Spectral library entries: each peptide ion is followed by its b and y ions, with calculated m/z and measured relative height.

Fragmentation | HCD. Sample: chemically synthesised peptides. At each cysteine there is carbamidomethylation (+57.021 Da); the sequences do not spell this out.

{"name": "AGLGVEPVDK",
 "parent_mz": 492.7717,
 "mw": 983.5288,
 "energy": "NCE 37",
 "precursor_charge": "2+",
 "MZ": [129.0659,147.1128,242.1499,262.1397,299.1714,343.6896,361.2082,372.2003,398.2398,428.7424,458.2609,527.2824,587.3035,686.3719,743.3934,856.4775,913.4989],
 "intensity": [62,78,43,377,56,3,66,1,7,4,999,1,149,91,558,20,30],
 "annotation": ["b2","y1","b3","y2","b4","y6++","y3","y7++","b5","y8++","y4","b6","y5","y6","y7","y8","y9"]}

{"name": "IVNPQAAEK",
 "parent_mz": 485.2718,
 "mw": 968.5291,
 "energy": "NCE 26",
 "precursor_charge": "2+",
 "MZ": [147.1128,213.1598,276.1554,322.1741,327.2027,347.1925,379.1956,418.2296,428.7298,546.2882,552.3140,623.3511,643.3409,694.3882,757.3839,823.4308,856.4523],
 "intensity": [12,385,10,64,143,14,132,36,17,28,2,3,589,2,999,3,166],
 "annotation": ["y1","b2","y2","y6++","b3","y3","y7++","y4","y8++","y5","b5","b6","y6","b7","y7","b8","y8"]}

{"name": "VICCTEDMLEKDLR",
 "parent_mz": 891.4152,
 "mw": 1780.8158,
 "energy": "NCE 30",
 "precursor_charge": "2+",
 "MZ": [175.1190,213.1598,288.2030,373.1904,403.2299,531.3250,533.2211,660.3675,705.3236,763.3113,773.4516,785.3389,841.8810,878.3383,904.4921,1009.3787,1019.5190,1122.4628,1148.5616,1249.6093,1409.6399,1494.6273,1569.6705],
 "intensity": [81,120,668,169,107,113,13,132,115,20,121,999,229,54,205,31,206,19,174,237,257,143,185],
 "annotation": ["y1","b2","y2","b3","y3","y4","b4","y5","y11++","b6","y6","y12++","y13++","b7","y7","b8","y8","b9","y9","y10","y11","b12","y12"]}

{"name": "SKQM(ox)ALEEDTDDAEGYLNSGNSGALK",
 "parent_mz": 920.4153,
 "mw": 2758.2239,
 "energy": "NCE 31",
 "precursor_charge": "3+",
 "MZ": [147.1128,216.1343,260.1969,331.2340,344.1928,388.2554,475.2875,562.2654,589.3304,646.3519,675.3494,725.8038,733.3839,804.3920,847.4268,933.4346,960.5109,1123.5742,1180.5957,1379.5631],
 "intensity": [174,140,114,50,53,116,165,127,80,316,213,65,538,147,999,70,678,91,370,64],
 "annotation": ["y1","b2","y2","y3","b3","y4","y5","b5","y6","y7","b6","b13++","y8","b7","y9","b8","y10","y11","y12","b12"]}

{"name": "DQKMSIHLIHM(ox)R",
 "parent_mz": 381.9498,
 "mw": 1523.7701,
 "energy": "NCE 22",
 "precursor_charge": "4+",
 "MZ": [175.1190,230.1103,244.0928,252.1178,274.8183,286.6523,295.6338,312.5130,322.1544,341.5237,343.1943,356.1953,372.1878,385.2038,401.8816,411.7238,420.7053,427.9021,450.8934,459.2133,468.2658,470.5883,477.2473,503.2282,511.7818,533.7893,577.3021,590.2603,602.3188,641.3495,685.3814,703.3444,840.4033],
 "intensity": [48,99,243,6,314,57,28,57,175,97,267,67,62,294,165,999,102,957,17,196,155,59,85,47,349,39,157,165,14,23,57,28,5],
 "annotation": ["y1","y3++","b2","b4++","y6+++","y4++","b5++","y7+++","y2","y8+++","y5++","b9+++","b3","y9+++","b10+++","y6++","b7++","y10+++","b11+++","y3","y7++","y11+++","b8++","b4","y8++","b9++","y9++","b5","b10++","y10++","y5","b6","b7"]}

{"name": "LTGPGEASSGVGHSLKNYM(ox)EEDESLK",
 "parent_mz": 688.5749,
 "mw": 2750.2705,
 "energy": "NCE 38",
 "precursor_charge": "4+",
 "MZ": [147.1128,215.1390,260.1969,347.2289,476.2715,580.2448,591.2985,599.2771,632.2999,680.3177,701.3138,709.3284,720.3410,733.0074,757.8558,795.0288,800.3785,801.3718,827.3797,849.3836,869.9012,898.4120,976.4569,996.4190,1019.9730,1063.4890,1099.0076,1159.4823,1192.0396,1273.5253,1401.6202,1601.7363],
 "intensity": [999,736,429,612,659,75,363,92,54,122,88,188,313,152,71,94,140,259,108,495,169,392,209,213,177,265,233,181,88,241,166,80],
 "annotation": ["y1","b2","y2","y3","y4","y9++","y5","y15+++","y16+++","y18+++","y11++","y19+++","y6","y20+++","y12++","y22+++","b9","y13++","y23+++","y7","y14++","y15++","y17++","y8","y18++","y19++","y20++","y9","y22++","y10","y11","y13"]}

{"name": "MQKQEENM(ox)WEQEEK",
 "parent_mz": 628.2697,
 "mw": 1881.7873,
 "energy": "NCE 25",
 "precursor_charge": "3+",
 "MZ": [147.1128,260.1064,276.1554,323.1549,387.6762,388.2013,405.1980,424.6929,444.6976,498.2106,518.2153,533.2566,555.2321,611.2550,645.3025,662.2991,675.7763,684.2747,739.8056,748.3039,774.3451,804.3268,812.3514,848.3785,868.8481,876.3807,888.3880,995.4139,1035.4233,1109.4568,1238.4994,1367.5420],
 "intensity": [107,380,164,10,51,33,79,73,92,132,233,209,139,129,81,501,92,24,68,38,107,193,999,690,129,478,72,100,61,59,13,13],
 "annotation": ["y1","b2","y2","b5++","b6++","b3","y3","y6++","b7++","y7++","b8++","y4","y8++","b9++","b5","y5","b10++","y10++","b11++","y11++","b6","b12++","y12++","y6","b13++","y13++","b7","y7","b8","y8","y9","y10"]}

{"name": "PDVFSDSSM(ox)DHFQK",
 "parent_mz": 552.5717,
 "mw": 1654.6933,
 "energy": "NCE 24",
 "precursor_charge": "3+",
 "MZ": [147.1128,275.1714,280.1530,312.1554,411.1842,422.2398,454.7002,459.2238,498.2162,555.7297,559.2987,599.2457,617.7377,661.2828,672.7799,674.3256,691.2719,722.3141,748.3148,755.3012,779.8276,821.3610,908.3931,995.4251,1110.4520,1197.4841],
 "intensity": [243,88,73,444,44,106,47,106,358,139,87,625,75,127,999,91,43,707,72,76,649,46,34,46,26,72],
 "annotation": ["y1","y2","y4++","b3","y6++","y3","y7++","b4","y8++","y9++","y4","y10++","b11++","b6","y11++","y5","b12++","y12++","b7","b13++","y13++","y6","y7","y8","y9","y10"]}

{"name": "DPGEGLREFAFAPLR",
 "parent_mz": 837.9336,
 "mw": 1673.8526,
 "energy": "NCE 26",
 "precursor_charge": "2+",
 "MZ": [175.1190,385.2558,456.2929,553.8089,603.3613,638.8617,674.3984,703.3830,731.8937,780.4201,821.4669,950.5094,1290.6113,1500.7482],
 "intensity": [8,4,1,1,1,20,1,2,10,999,4,2,4,2],
 "annotation": ["y1","y3","y4","y9++","y5","y11++","y6","y12++","y13++","y14++","y7","y8","b12","b14"]}

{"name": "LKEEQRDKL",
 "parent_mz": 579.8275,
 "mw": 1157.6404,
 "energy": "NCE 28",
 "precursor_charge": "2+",
 "MZ": [242.1863,260.1969,371.2289,450.2327,459.2380,514.2802,523.2855,659.3835,788.4261,899.4581,917.4687],
 "intensity": [220,158,123,117,128,566,854,223,258,259,999],
 "annotation": ["b2","y2","b3","b7++","y7++","b8++","y8++","y5","y6","b7","y7"]}

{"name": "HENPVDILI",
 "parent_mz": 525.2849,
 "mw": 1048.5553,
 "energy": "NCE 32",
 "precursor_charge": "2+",
 "MZ": [132.1019,239.6059,245.1860,267.1088,289.1401,346.6536,381.1517,478.2045,577.2729,692.2998,805.3839,918.4680],
 "intensity": [165,24,195,63,142,98,242,30,73,999,707,113],
 "annotation": ["y1","b4++","y2","b2","b5++","b6++","b3","b4","b5","b6","b7","b8"]}

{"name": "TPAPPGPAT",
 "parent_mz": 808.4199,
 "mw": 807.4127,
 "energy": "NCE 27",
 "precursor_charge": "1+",
 "MZ": [191.1026,199.1077,270.1448,288.1554,345.1768,367.1976,442.2296,464.2504,521.2719,539.2824,610.3195,618.3246,689.3617,707.3723],
 "intensity": [1,13,17,14,7,62,85,10,64,999,119,4,36,16],
 "annotation": ["y2","b2","b3","y3","y4","b4","y5","b5","b6","y6","y7","b7","b8","y8"]}